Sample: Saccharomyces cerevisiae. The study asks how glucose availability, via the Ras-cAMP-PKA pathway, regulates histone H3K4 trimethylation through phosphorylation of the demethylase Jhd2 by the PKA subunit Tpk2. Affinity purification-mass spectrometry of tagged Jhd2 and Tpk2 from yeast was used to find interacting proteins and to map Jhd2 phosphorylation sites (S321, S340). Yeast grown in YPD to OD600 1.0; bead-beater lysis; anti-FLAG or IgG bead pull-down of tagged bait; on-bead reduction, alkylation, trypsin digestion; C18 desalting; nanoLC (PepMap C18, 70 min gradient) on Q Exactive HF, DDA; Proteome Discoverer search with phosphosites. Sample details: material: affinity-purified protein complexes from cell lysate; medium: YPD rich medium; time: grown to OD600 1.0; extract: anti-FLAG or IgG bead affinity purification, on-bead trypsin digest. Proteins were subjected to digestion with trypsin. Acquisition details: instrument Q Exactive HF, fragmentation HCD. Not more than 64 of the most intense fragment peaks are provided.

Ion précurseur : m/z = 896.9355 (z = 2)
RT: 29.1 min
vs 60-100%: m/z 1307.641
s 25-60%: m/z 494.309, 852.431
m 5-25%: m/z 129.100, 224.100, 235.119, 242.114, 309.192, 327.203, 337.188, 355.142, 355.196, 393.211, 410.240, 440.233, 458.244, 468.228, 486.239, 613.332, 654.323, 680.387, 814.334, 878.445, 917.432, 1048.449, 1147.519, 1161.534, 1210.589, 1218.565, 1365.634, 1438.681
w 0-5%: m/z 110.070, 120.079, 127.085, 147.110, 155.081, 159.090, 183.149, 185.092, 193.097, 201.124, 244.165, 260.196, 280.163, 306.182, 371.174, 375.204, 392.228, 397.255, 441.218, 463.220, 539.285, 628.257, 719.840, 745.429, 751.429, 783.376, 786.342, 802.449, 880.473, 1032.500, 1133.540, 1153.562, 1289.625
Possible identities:
  GPSLMPGGSEEAWPHIK - 0.99
Mods: none; Theoretical neutral mass: 1791.8614 Da; Share of listed intensity explained: 59%; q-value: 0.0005; Protein's organism: Saccharomyces cerevisiae; Measured neutral mass: 1791.856 Da; Order not shown by the fragments: G1-P2, G8-E10
What each peak is:
m/z 1307.64: y12
m/z 494.31: y4
m/z 468.23: b5-H2O
m/z 654.32: y12^2
m/z 337.19: b4-H2O
m/z 242.11: b3
m/z 327.20: a4
m/z 224.10: b3-H2O
m/z 1438.68: y13
m/z 458.24: a5
m/z 355.20: b4
m/z 1210.59: y11
m/z 235.12: internal-PH
m/z 486.24: b5
m/z 680.39: y5
m/z 751.43: y6
m/z 155.08: b2
m/z 1153.56: y10
m/z 260.20: y2
m/z 185.09: internal-PS
m/z 1289.63: y12-H2O
m/z 147.11: y1
m/z 397.26: y3
m/z 110.07: imm. H
m/z 127.09: a2
m/z 719.84: y13^2
m/z 159.09: imm. W
m/z 880.47: y7
m/z 201.12: internal-SL